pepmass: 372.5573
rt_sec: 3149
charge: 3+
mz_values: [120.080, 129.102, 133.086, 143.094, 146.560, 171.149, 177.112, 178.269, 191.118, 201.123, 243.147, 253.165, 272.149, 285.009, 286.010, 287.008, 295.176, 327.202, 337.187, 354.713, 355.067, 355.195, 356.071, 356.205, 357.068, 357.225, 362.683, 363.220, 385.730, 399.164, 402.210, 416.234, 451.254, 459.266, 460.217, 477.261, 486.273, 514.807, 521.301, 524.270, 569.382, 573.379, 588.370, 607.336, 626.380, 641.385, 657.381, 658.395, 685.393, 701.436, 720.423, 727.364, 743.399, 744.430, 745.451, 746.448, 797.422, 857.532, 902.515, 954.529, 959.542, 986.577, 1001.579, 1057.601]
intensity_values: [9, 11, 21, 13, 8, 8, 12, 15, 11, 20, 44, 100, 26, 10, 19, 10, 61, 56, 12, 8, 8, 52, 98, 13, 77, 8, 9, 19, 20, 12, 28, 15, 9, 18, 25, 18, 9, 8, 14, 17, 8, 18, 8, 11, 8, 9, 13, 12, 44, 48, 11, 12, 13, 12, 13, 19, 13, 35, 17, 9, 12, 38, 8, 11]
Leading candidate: VVFPLQREK
Certainty: 0.99
Modifications: none
Molecular formula: C52H86N14O13
Backbone bonds with an ion: 7 of 8
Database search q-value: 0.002
Protein: DNA polymerase theta (POLQ, O75417)
Position in protein: 2210-2218
Assignments:
c6 701.436
c8 986.577
c7 857.532
y4-NH3++ 272.149
y6++ 385.730
y7++ 459.266
c5 573.379
z7+H 902.515
z3 416.234
z5 657.381
y1-H2O 129.102
immonium F 120.080
z7++ 451.254
a2 171.149
z8+H 1001.579

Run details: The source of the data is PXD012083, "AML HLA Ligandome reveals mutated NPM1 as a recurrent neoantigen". Organism(s): Homo sapiens. The sample: clinical group: acute myeloid leukemia; extract: HLA-bound peptides (immunoprecipitation). Enzyme: none (no digestion step). Which fragmentation method? EThcD.